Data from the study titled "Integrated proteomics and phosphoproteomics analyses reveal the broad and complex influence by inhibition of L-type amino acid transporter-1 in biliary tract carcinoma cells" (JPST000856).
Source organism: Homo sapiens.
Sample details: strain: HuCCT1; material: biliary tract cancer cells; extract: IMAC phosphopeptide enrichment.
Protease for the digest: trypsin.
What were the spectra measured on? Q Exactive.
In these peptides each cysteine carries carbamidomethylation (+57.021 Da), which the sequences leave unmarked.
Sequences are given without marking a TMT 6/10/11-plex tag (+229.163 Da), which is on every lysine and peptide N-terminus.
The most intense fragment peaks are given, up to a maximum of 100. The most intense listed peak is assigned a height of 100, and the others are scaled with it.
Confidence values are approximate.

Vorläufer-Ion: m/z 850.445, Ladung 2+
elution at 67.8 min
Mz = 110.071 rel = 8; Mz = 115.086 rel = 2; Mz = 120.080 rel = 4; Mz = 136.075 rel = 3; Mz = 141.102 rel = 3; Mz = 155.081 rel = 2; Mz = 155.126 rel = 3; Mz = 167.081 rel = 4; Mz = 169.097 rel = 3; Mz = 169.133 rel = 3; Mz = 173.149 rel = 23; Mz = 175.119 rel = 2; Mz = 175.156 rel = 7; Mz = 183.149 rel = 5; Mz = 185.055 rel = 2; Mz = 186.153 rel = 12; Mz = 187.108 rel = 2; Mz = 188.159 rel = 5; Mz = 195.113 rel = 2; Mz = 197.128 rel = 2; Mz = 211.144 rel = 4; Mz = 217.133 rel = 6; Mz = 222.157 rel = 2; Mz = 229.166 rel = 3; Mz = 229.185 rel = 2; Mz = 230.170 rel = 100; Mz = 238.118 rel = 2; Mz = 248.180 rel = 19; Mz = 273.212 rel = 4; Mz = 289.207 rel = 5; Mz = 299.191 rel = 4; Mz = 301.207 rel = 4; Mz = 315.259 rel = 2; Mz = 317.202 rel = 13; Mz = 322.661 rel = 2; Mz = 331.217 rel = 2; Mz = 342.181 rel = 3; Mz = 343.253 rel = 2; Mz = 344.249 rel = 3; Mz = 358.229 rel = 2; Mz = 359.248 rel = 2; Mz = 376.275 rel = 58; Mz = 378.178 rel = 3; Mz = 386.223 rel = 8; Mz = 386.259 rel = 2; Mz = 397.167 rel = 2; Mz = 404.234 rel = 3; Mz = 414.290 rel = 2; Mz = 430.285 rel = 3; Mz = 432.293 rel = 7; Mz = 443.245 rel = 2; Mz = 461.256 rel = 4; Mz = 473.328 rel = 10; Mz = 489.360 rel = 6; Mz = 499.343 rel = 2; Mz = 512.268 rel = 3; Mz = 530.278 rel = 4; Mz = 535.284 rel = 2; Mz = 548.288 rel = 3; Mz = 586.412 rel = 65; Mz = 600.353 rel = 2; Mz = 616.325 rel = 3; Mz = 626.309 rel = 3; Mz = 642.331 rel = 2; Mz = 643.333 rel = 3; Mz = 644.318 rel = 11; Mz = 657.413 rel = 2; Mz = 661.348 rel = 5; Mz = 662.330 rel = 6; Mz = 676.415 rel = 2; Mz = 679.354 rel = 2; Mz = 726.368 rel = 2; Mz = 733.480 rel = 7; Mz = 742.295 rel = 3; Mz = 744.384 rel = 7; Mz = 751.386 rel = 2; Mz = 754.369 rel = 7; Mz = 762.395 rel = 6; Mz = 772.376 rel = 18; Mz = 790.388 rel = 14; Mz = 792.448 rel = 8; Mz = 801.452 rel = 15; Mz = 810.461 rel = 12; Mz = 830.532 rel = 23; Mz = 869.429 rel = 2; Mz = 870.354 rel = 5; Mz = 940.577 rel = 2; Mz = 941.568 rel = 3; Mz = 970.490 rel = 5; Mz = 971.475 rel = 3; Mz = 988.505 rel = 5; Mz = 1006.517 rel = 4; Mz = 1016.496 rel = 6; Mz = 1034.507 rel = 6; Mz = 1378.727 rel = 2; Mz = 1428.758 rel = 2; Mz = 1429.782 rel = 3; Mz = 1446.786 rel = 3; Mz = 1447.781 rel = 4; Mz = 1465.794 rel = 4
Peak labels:
  120.080 imm F
  230.170 cleaved tag
  289.207 a(1)
  317.202 b(1)
  342.181 internal-PFP
  359.248 y(1)-NH3
  376.275 y(1)
  386.223 b(2)-H2O
  404.234 b(2)
  443.245 b(3)-H2O
  461.256 b(3)
  489.360 y(2)
  530.278 b(4)-H3PO4
  586.412 y(3)
  644.318 b(5)-H3PO4
  733.480 y(4)
  742.295 b(5)
  772.376 b(6)-H3PO4
  801.452 prec-H3PO4++
  830.532 y(5)
  869.429 b(7)-H3PO4
  870.354 b(6)
  941.568 y(6)-NH3
  1016.496 b(8)-H3PO4
Best match: SSGS[Phospho]NQPFPIK
Confidence in the match: confident
Monoisotopic mass: 1698.8748 Da | Explained intensity: 53% | Bonds covered: 9 of 10 | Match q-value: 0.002 | Species: Homo sapiens | Neutral mass: 1698.875 Da | Residues the ladder does not order: S4-N5